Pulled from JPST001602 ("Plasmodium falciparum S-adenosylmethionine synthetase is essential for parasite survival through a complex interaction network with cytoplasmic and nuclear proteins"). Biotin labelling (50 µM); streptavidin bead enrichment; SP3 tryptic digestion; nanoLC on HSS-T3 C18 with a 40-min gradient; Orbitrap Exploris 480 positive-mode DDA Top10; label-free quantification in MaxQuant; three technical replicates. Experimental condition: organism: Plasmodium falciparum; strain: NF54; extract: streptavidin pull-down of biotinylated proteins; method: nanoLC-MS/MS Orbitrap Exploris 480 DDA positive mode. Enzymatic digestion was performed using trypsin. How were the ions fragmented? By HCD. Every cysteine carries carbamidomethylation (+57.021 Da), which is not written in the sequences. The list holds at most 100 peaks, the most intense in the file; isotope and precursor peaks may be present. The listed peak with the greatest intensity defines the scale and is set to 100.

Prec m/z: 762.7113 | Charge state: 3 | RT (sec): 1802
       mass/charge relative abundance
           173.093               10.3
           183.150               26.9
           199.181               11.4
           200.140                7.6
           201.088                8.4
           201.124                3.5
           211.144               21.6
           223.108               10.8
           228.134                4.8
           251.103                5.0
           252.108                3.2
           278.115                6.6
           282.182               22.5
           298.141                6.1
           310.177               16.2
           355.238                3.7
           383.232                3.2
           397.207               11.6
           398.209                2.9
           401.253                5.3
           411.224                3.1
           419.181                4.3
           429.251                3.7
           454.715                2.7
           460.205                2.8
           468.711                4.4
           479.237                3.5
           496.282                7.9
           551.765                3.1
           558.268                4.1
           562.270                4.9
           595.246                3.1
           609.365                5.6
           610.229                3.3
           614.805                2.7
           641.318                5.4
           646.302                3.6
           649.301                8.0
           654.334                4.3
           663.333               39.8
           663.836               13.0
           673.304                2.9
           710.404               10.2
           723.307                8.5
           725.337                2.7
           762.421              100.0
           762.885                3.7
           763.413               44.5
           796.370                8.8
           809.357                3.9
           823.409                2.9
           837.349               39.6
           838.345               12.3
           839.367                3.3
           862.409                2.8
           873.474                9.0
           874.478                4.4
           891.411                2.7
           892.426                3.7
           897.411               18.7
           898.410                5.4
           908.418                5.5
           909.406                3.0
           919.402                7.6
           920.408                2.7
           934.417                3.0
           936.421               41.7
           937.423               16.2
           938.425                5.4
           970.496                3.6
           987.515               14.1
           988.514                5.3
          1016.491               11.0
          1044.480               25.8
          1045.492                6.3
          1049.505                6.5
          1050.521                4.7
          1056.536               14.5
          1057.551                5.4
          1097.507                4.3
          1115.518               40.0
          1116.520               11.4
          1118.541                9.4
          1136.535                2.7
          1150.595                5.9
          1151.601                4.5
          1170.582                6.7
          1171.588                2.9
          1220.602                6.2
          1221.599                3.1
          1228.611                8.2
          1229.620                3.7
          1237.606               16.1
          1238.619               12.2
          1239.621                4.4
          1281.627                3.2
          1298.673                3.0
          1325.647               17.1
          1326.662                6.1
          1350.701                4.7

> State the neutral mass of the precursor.
By the relation M = (m/z − 1.00728) × 3, M is 2285.112 Da.

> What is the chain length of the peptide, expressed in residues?
Its length is 19 residues.

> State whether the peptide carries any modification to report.
No, none.

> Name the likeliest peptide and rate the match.
  NINHEDNVISYNYTLVSYK: 99%

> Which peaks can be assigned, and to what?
[(200.140, "a2"), (228.134, "b2"), (310.177, "y2"), (397.207, "y3"), (398.209, "y3 isotope"), (419.181, "b7 2+"), (460.205, "b8-NH3 2+"), (468.711, "b8 2+"), (479.237, "b4"), (496.282, "y4"), (609.365, "y5"), (710.404, "y6"), (723.307, "b6"), (809.357, "a7"), (837.349, "b7"), (838.345, "b7 isotope"), (839.367, "b14 2+"), (873.474, "y7"), (874.478, "y7 isotope"), (919.402, "b8-NH3"), (920.408, "b8-NH3 isotope"), (936.421, "b8"), (937.423, "b8 isotope"), (938.425, "b8 2nd isotope"), (970.496, "y8-NH3"), (987.515, "y8"), (988.514, "y8 isotope"), (1049.505, "b9"), (1118.541, "b10-H2O"), (1136.535, "b10"), (1150.595, "y9"), (1151.601, "y9 isotope"), (1220.602, "y10-NH3"), (1221.599, "y10-NH3 isotope"), (1237.606, "y10"), (1238.619, "y10 isotope"), (1239.621, "y10 2nd isotope"), (1350.701, "y11")]